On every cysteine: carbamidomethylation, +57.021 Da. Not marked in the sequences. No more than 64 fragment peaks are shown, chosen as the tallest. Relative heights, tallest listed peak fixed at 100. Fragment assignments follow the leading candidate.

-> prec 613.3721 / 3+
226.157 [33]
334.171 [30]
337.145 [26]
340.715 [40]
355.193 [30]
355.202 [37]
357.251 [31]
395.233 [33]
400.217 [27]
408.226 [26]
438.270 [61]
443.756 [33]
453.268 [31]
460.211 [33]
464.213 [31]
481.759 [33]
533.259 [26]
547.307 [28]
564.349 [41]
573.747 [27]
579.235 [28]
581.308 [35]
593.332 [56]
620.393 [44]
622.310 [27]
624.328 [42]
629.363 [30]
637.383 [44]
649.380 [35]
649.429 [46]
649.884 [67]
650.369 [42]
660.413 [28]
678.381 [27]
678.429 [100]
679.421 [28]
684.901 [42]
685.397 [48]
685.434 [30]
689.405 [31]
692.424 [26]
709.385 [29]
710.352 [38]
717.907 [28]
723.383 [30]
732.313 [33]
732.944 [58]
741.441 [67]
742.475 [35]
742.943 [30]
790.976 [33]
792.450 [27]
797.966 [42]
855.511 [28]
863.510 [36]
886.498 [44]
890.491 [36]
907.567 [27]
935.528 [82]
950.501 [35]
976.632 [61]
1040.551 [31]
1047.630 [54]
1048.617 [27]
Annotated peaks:
- 357.251: y3
- 678.429: y6
- 742.475: y14++
- 855.511: y16++
- 226.157: b2
- 355.193: b3
- 792.450: b7
- 863.510: b8
- 1047.630: b10
- 649.380: b12++
- 684.901: b13++
- 741.441: b14++
- 685.434: y13-NH3++
- 732.944: b14-NH3++
- 438.270: int PQVL
- 685.397: b13++ iso1
Sequences that fit:
1. KPEPQVLAALLHALPLK 0.99
Modified residues: none; Molecular formula: C87H148N22O21; Calculated mass: 1837.1189 Da; Precursor mass error: -13.3 ppm; Intensity explained: 30%; Residues whose order the peaks leave open: P4-L7, A9-L10, P15-K17

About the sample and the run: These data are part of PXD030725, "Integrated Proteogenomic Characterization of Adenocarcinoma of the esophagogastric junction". Organism: Homo sapiens. Proteins were cut into peptides with trypsin. Which instrument? autoflex.